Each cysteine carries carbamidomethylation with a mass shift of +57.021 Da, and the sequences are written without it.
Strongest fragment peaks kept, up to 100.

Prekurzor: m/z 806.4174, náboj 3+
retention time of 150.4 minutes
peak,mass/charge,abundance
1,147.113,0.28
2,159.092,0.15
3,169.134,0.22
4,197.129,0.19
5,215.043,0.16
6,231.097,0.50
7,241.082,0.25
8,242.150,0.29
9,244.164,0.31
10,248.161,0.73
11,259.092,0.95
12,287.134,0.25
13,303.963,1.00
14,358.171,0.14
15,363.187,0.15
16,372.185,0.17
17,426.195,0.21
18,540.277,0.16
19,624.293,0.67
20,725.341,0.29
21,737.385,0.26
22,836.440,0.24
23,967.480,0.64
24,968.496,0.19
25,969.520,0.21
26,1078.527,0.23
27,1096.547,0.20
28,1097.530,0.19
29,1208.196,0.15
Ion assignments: y1+ 147.113 | y2+ 248.161 | y3+ 363.187 | y5+ 624.293 | y6+ 737.385 | y7+ 836.440 | b2+ 259.092 | b9+ 967.480 | y9-NH3+ 1078.527 | b2-H2O+ 241.082 | a2+ 231.097 | int PV-CO 169.134 | int PV 197.129 | int LQ 242.150 | int PVND 426.195
Proposed sequence: EEIPVNDGIELLQMVLNFDTK (confidence 90%)
Theoretical neutral mass: 2416.2196 Da
Precursor mass error: +4.5 ppm
Intensity explained: 62%
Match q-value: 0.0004
Source protein: Exportin-5 (XPO5, Q9HAV4)
Residues: 524-544
Measured neutral mass: 2416.230 Da

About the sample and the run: The material is from Homo sapiens. Conditions of this sample: material: primary meningeal cells; extract: tryptic digest, total proteome. The proteins underwent trypsin digestion. For these measurements the instrument was Q Exactive HF.